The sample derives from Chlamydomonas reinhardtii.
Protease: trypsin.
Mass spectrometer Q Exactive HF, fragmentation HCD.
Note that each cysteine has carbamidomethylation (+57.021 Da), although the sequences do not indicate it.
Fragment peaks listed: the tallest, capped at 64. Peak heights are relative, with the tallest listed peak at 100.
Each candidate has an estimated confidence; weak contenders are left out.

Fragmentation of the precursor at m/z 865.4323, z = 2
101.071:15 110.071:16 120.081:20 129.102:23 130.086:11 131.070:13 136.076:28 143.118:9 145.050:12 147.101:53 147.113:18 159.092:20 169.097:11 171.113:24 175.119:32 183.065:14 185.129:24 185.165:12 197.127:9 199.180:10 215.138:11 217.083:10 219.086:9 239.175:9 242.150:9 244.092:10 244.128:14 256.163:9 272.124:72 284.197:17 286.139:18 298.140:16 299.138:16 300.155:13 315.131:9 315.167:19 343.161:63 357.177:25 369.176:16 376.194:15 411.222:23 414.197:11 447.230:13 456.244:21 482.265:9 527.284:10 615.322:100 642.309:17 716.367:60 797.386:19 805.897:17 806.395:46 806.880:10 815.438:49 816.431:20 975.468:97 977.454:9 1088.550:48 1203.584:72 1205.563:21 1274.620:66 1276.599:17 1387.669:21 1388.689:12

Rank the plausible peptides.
{"GDVALADLCVTPAAGGSR": "99%"}

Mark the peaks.
175.119,y1
376.194,y4
447.230,y5
615.322,y7
716.367,y8
815.438,y9
975.468,y10
1088.550,y11
1203.584,y12
1274.620,y13
272.124,b3
343.161,b4
456.244,b5
527.284,b6
642.309,b7
244.128,a3
315.167,a4
143.118,int. VA-CO
169.097,int. PA
171.113,int. VA
185.129,int. AL
256.163,int. ALA
284.197,int. VAL
286.139,int. DVA
300.155,int. LAD

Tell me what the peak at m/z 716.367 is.
The peak at m/z 716.367 is the ion y8, which here means the last 8 residues (TPAAGGSR), charge 1+.

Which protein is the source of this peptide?
Pherophorin domain-containing protein (CHLRE_07g330750v5, A0A2K3DJV6), residues 734 to 751.

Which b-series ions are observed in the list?
b3, b4, b5, b6 and b7.